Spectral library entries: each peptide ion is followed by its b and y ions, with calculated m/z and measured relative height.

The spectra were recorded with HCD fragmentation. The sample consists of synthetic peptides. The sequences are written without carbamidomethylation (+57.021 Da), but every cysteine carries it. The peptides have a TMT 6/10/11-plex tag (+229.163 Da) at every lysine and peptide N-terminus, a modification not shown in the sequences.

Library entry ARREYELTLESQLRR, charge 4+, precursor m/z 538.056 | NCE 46
166.114:2.0 = y2++
175.119:100.0 = y1+
222.656:4.0 = y3++
229.158:2.0 = b2++
248.156:2.0 = b4+++
301.207:5.0 = b1+
307.208:13.0 = b3++
330.201:35.0 = y5++
331.220:3.0 = y2+
345.524:20.0 = b6+++
371.730:3.0 = b4++
383.219:3.0 = b7+++
394.722:3.0 = y6++
416.901:3.0 = b8+++
444.304:3.0 = y3+
451.264:6.0 = y7++
453.261:3.0 = b5++
454.596:2.0 = b9+++
457.308:5.0 = b2+
501.788:11.0 = y8++
517.783:27.0 = b6++
558.330:9.0 = y9++
572.363:2.0 = y4+
574.325:12.0 = b7++
622.852:5.0 = y10++
624.849:11.0 = b8++
681.391:10.0 = b9++
704.383:5.0 = y11++
768.904:4.0 = y12++
789.428:2.0 = b11++

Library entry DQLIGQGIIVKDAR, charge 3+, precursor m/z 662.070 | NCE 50
175.119:40.0 = y1+
246.156:100.0 = y2+
345.197:59.0 = b1+
361.183:4.0 = y3+
473.256:84.0 = b2+
586.340:52.0 = b3+
643.393:1.0 = y10++
699.424:15.0 = b4+
718.441:2.0 = y4+
756.445:10.0 = b5+
817.509:3.0 = y5+
884.504:7.0 = b6+
930.593:3.0 = y6+
941.525:9.0 = b7+
1054.609:2.0 = b8+
1100.699:2.0 = y8+
1285.779:3.0 = y10+

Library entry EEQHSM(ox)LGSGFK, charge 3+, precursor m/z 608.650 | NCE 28
359.213:3.2 = b1+
376.276:25.4 = y1+
377.190:31.7 = b4++
419.255:3.2 = y6++
420.706:68.3 = b5++
488.255:19.0 = b2+
492.773:3.2 = y7++
494.224:100.0 = b6++
523.344:19.0 = y2+
536.289:7.9 = y8++
550.766:60.3 = b7++
579.277:42.8 = b8++
580.366:50.8 = y3+
604.818:7.9 = y9++
616.314:31.7 = b3+
622.793:19.0 = b9++
651.303:9.5 = b10++
667.398:41.3 = y4+
668.848:6.3 = y10++
724.419:90.5 = y5+
724.838:4.8 = b11++
753.373:23.8 = b4+
837.503:34.9 = y6+
840.405:6.3 = b5+
984.539:6.3 = y7+
1071.571:3.2 = y8+

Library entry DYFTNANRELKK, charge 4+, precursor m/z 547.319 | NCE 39
345.197:97.0 = b1+
367.270:34.0 = y2++
376.276:92.0 = y1+
377.925:12.0 = y5+++
415.940:11.0 = y6+++
423.812:60.0 = y3++
439.619:14.0 = y7+++
488.334:63.0 = y4++
508.260:100.0 = b2+
511.316:9.0 = y9+++
560.338:18.0 = y10+++
566.384:9.0 = y5++
606.304:12.0 = b8++
614.693:75.0 = y11+++
655.329:81.0 = b3+
715.946:23.0 = y8++
756.377:37.0 = b4+
766.470:35.0 = y9++
840.004:25.0 = y10++
870.419:32.0 = b5+
921.536:12.0 = y11++
941.457:11.0 = b6+
1055.500:9.0 = b7+

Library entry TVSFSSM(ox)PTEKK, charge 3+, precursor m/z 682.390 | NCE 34
331.218:50.0 = b1+
367.270:25.0 = y2++
376.276:37.5 = y1+
430.286:37.5 = b2+
431.792:25.0 = y3++
517.318:37.5 = b3+
530.842:100.0 = y5++
664.387:25.0 = b4+
751.419:25.0 = b5+
838.451:25.0 = b6+
1060.677:25.0 = y5+

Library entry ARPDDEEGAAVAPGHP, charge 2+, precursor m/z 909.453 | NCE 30
116.071:2.0 = y1+
253.130:16.0 = y2+
310.151:17.0 = y3+
407.204:100.0 = y4+
457.308:10.0 = b2+
478.241:19.0 = y5+
577.309:5.0 = y6+
585.783:6.0 = b9++
621.302:22.0 = b10++
669.388:21.0 = b4+
670.836:31.0 = b11++
706.354:54.0 = b12++
754.881:6.0 = b13++
776.405:3.0 = y9+
783.391:20.0 = b14++
784.415:31.0 = b5+
851.921:100.0 = b15++
913.458:3.0 = b6+
1034.490:6.0 = y11+
1042.500:6.0 = b7+
1099.522:2.0 = b8+
1149.517:4.0 = y12+
1170.559:3.0 = b9+
1241.596:10.0 = b10+
1340.664:29.0 = b11+
1411.702:72.0 = b12+
1565.776:14.0 = b14+

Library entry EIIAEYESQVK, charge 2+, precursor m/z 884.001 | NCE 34
359.213:100.0 = b1+
376.276:99.0 = y1+
472.297:97.0 = b2+
475.344:48.0 = y2+
585.381:78.0 = b3+
603.403:16.0 = y3+
656.418:45.0 = b4+
690.435:37.0 = y4+
785.461:50.0 = b5+
819.477:19.0 = y5+
948.524:18.0 = b6+
982.541:33.0 = y6+
1077.567:23.0 = b7+
1111.583:25.0 = y7+
1164.599:12.0 = b8+
1182.620:43.0 = y8+
1292.657:9.0 = b9+
1295.704:20.0 = y9+
1391.726:9.0 = b10+
1408.788:14.0 = y10+